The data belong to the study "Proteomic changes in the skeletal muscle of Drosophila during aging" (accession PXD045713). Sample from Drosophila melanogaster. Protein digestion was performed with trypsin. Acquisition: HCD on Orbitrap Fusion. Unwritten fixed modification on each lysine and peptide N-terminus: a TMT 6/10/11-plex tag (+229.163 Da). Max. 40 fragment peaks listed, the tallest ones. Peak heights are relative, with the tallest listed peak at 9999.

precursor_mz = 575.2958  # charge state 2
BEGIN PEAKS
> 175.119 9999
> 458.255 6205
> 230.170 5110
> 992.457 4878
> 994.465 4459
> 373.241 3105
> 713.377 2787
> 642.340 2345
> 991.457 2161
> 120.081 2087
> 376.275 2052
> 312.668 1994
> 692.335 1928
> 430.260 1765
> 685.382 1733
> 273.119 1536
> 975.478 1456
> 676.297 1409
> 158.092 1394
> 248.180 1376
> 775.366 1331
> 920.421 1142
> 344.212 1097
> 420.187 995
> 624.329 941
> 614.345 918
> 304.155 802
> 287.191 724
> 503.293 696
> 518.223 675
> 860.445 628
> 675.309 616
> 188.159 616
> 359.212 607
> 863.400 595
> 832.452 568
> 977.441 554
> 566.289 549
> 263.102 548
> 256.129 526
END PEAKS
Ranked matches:
1. GGNPSAFDR [0.99]
PTMs: only the fixed ones; Elemental formula: C46[13C]4H77N14[15N]O16; Mass error: -0.6 ppm; Bonds covered: 7 of 8; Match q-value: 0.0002; Neutral mass: 1148.577 Da
Fragment matches:
m/z 175.12: y1 +R
m/z 692.34: y6
m/z 863.40: y8 +GN
m/z 287.19: b1 +G
m/z 344.21: b2 +G
m/z 458.26: b3 +N
m/z 642.34: b5 +PS
m/z 713.38: b6 +A
m/z 860.45: b7 +F
m/z 975.48: b8 +D
m/z 158.09: y1-NH3
m/z 273.12: y2-NH3
m/z 420.19: y3-NH3
m/z 675.31: y6-NH3
m/z 624.33: b5-H2O
m/z 430.26: a3
m/z 614.35: a5
m/z 685.38: a6
m/z 832.45: a7
m/z 566.29: prec-H2O^2+
m/z 256.13: int. PSA
m/z 263.10: int. FD
m/z 518.22: int. PSAFD
m/z 120.08: imm(F)
m/z 230.17: cleaved tag